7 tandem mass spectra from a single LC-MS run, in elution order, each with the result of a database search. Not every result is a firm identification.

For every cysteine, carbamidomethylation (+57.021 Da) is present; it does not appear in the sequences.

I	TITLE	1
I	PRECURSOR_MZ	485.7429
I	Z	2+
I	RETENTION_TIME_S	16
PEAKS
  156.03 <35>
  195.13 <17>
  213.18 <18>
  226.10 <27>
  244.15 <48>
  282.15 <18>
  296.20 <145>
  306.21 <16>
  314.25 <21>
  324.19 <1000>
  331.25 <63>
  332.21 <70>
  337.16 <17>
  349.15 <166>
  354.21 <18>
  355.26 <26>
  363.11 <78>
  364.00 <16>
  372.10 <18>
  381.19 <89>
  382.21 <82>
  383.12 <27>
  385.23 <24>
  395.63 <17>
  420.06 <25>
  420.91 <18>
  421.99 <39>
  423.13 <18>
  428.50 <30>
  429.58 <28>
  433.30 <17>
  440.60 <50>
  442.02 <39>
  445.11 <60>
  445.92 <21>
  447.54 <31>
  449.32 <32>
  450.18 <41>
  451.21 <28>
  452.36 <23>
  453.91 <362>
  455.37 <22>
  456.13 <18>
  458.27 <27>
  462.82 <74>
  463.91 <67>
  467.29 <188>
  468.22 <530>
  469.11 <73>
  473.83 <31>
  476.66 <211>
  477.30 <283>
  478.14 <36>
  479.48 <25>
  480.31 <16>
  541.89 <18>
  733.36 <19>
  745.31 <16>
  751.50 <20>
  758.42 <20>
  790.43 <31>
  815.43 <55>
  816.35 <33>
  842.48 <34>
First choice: KPNM(ox)VTAGH
Estimated confidence: 50%
Also possible: none close
Precursor neutral mass: 969.471 Da
Peak labels:
- y1 +H, 156.03
- y4 +TAG, 385.23
- y8, 842.48
- b2 +KP, 226.10
- b8, 815.43
- prec-H2O++, 476.66
- b8 M+1, 816.35

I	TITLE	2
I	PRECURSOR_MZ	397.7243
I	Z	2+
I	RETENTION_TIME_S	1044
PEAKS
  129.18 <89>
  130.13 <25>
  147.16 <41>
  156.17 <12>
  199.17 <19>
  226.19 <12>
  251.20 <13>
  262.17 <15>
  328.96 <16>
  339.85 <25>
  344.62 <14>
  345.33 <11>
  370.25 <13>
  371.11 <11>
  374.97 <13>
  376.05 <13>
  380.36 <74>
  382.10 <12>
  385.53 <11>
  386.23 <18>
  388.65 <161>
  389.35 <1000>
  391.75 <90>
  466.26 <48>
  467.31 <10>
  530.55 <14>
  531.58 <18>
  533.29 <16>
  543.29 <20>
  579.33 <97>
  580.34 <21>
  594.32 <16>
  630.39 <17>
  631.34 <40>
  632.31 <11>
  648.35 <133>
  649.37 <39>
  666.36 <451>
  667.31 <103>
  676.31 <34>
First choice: KSLGFDK
Estimated confidence: 99%
Also possible: none close
Error: +0.8 ppm
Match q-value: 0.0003
Organism: Homo sapiens
Precursor neutral mass: 793.434 Da
Order taken from the database: G4-D6
Peak labels:
- y1 +K, 147.16
- y4 +GFD, 466.26
- y5 +L, 579.33
- y6 +S, 666.36
- b6, 648.35
- y1-H2O, 129.18
- b6-NH3, 631.34
- prec-H2O++, 388.65
- y4 M+1, 467.31
- y5 M+1, 580.34
- b6-NH3 M+1, 632.31
- y6 M+1, 667.31

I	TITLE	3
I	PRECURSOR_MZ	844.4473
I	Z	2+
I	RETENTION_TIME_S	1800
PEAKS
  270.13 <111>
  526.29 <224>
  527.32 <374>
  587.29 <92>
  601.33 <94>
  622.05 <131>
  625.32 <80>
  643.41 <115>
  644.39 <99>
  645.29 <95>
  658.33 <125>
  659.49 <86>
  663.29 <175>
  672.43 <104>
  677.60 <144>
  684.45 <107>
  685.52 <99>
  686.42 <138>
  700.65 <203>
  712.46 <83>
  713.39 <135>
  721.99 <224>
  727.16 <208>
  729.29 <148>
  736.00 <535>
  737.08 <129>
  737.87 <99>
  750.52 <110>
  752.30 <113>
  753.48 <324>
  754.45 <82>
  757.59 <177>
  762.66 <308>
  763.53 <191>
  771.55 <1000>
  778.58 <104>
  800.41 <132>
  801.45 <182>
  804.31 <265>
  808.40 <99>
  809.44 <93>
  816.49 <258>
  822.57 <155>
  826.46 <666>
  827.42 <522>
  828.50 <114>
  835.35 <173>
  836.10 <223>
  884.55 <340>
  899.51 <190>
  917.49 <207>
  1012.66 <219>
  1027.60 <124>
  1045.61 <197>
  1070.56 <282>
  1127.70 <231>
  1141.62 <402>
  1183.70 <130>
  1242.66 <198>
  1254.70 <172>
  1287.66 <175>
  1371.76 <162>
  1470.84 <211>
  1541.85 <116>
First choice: TSVINQKLKDDEVAQ
Estimated confidence: 99%
Also possible: none close
Error: +0.7 ppm
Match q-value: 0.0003
Organism: Homo sapiens
Precursor neutral mass: 1686.880 Da
Order taken from the database: T1-S2, V3-I4
Peak labels:
- y7, 804.31
- y8 +L, 917.49
- y9 +K, 1045.61
- y10++ +Q, 587.29
- y11 +N, 1287.66
- y13++ +VI, 750.52
- b6, 643.41
- b8 +KL, 884.55
- b9 +K, 1012.66
- b10 +D, 1127.70
- b11 +D, 1242.66
- b11++, 622.05
- b12 +E, 1371.76
- b12++, 686.42
- b13 +V, 1470.84
- b13++, 736.00
- b14 +A, 1541.85
- y6-H2O, 658.33
- y8-H2O, 899.51
- y9-H2O, 1027.60
- b3-H2O, 270.13
- b6-H2O, 625.32
- b7-H2O, 753.48
- b7 or b14++, 771.55
- prec-H2O++, 835.35

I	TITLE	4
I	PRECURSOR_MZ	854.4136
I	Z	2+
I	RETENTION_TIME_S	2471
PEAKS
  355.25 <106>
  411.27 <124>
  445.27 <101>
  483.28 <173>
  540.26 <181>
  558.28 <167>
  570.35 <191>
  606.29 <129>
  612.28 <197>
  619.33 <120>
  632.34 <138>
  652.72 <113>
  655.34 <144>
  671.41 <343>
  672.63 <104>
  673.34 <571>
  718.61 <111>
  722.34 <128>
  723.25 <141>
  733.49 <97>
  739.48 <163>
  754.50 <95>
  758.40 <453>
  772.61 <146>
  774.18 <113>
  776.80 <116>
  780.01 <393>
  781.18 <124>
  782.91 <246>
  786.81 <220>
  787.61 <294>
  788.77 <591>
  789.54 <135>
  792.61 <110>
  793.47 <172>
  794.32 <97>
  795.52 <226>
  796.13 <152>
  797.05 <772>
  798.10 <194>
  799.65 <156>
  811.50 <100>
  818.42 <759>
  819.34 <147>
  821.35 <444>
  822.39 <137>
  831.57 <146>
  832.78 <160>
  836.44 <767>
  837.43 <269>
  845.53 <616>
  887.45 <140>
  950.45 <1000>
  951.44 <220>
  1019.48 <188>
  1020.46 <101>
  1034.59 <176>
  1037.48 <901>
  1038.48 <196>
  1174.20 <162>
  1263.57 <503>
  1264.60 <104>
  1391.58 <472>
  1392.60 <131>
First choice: N(deam)FSRESVESPEQKGL
Estimated confidence: 98%
Also possible: none close
Error: +0.9 ppm
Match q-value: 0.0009
Organism: Homo sapiens
Precursor neutral mass: 1706.813 Da
Order taken from the database: F2-S6, P10-E11, K13-L15
Peak labels:
- y4, 445.27
- y6 +PE, 671.41
- y7 +S, 758.40
- y8 +E, 887.45
- y14++, 797.05
- b6, 722.34
- b7 +V, 821.35
- b8 +E, 950.45
- b9 +S, 1037.48
- b11 +PE, 1263.57
- b11++, 632.34
- b12 +Q, 1391.58
- b9-H2O, 1019.48
- prec-H2O++, 845.53
- b7 M+1, 822.39
- b8 M+1, 951.44
- b9 M+1, 1038.48
- b11 M+1, 1264.60
- b12 M+1, 1392.60

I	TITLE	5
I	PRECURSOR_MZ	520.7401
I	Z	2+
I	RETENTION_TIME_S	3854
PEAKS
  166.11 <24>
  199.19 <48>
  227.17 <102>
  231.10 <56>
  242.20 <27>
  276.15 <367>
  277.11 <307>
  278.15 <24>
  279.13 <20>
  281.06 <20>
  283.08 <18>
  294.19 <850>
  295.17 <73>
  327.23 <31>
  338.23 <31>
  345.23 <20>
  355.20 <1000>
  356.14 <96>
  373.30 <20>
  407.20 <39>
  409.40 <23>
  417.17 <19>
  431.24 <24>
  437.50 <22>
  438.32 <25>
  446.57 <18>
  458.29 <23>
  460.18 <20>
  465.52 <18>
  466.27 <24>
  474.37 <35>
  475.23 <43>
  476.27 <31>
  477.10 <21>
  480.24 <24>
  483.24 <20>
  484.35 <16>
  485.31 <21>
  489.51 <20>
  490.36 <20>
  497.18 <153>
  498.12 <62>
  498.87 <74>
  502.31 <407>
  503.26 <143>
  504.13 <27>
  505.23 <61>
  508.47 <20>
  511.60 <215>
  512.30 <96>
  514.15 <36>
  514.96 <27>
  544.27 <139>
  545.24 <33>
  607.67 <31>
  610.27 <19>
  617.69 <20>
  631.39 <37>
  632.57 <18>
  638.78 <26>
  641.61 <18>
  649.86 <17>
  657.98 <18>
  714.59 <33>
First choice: IADMISGNGY
Estimated confidence: 30%
Also possible: QNSTLMAEF - 5%
The fragments do not clearly separate these candidates.
Precursor neutral mass: 1039.466 Da
Peak labels under the best match:
- y5, 497.18
- b4, 431.24
- b5 +I, 544.27
- b6 +S, 631.39
- y5-NH3, 480.24
- prec-H2O++, 511.60
- y5 M+1, 498.12
- b5 M+1, 545.24
- b6 M+1, 632.57

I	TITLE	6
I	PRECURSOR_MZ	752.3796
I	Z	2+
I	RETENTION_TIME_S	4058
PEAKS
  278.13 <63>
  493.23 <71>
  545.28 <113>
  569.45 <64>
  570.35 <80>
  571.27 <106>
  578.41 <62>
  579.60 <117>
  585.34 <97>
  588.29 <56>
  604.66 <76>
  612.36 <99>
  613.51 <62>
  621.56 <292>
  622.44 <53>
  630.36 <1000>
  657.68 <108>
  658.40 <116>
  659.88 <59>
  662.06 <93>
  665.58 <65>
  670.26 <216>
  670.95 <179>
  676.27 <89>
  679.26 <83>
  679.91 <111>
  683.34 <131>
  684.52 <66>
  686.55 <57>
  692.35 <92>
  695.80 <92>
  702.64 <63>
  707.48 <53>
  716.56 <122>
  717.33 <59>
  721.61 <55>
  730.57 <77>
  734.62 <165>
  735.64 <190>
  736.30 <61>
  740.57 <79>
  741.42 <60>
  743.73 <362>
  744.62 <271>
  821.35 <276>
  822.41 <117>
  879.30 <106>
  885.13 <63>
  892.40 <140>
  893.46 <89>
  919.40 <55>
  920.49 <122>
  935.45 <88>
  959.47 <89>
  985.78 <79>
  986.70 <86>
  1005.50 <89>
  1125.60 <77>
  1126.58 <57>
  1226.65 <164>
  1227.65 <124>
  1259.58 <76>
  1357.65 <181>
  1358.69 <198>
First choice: GGVDGLLAGGEKATMQ
Estimated confidence: 99%
Also possible: none close
Error: +3.2 ppm
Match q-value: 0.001
Organism: Homo sapiens
Precursor neutral mass: 1502.745 Da
Order taken from the database: V3-D4, G5-L6, K12-A13
Peak labels:
- y2 +MQ, 278.13
- y5 +KAT, 578.41
- y6 +E, 707.48
- y8 +GG, 821.35
- y9 +A, 892.40
- y10 +L, 1005.50
- y12++ +GL, 588.29
- y14++ +VD, 695.80
- b7, 612.36
- b8 +A, 683.34
- b9 +G, 740.57
- b13, 1125.60
- b14 +T, 1226.65
- b15 +M, 1357.65
- prec-H2O++, 743.73
- b8 M+1, 684.52
- y8 M+1, 822.41
- y9 M+1, 893.46
- b13 M+1, 1126.58
- b14 M+1, 1227.65

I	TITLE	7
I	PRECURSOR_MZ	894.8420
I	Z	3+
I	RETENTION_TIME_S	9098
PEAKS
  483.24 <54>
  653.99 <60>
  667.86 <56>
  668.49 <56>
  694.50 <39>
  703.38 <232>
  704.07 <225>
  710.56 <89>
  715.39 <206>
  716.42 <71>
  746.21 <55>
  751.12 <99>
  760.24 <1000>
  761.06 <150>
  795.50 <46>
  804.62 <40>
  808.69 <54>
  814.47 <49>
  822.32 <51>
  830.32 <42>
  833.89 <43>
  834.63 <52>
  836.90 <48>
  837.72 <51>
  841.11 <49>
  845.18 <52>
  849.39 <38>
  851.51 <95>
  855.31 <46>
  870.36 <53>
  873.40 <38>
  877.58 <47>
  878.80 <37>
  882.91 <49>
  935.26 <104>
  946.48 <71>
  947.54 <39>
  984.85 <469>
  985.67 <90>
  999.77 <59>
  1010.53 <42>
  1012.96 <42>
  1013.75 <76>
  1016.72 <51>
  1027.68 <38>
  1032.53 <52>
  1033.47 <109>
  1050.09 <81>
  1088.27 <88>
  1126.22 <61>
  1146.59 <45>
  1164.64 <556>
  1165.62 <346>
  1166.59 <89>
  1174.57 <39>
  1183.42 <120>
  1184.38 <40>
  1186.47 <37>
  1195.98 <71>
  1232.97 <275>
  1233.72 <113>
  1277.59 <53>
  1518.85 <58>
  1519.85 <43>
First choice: LVTEELPRPSLVALPGPVVGPGAN(deam)VSL
Estimated confidence: 70%
Also possible: none close
Precursor neutral mass: 2681.504 Da
Peak labels:
- y8, 715.39
- y9 +V, 814.47
- y11 +PV, 1010.53
- y13 +PG, 1164.64
- y14 +L, 1277.59
- y21++, 999.77
- b13++, 703.38
- b14 +L, 1518.85
- b14++, 760.24
- b15++ +P, 808.69
- b16++ +G, 836.90
- b18++ +PV, 935.26
- b19++ +V, 984.85
- b24++, 1183.42
- b25++ +V, 1232.97
- b14-H2O++, 751.12
- y8 M+1, 716.42
- y13 M+1, 1165.62
- b14 M+1, 1519.85

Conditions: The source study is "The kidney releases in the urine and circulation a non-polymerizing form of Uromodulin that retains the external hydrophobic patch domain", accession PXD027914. Sample origin: Homo sapiens. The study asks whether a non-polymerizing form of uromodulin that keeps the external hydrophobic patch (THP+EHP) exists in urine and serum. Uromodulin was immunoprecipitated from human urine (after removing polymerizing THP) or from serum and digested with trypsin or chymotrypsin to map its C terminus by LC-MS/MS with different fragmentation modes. Experimental condition: method: Orbitrap Fusion Lumos, chymotrypsin digest, CID. Proteins were subjected to digestion with chymotrypsin. The fragmentation method was CID. Fragment m/z values are accurate only to about 0.5.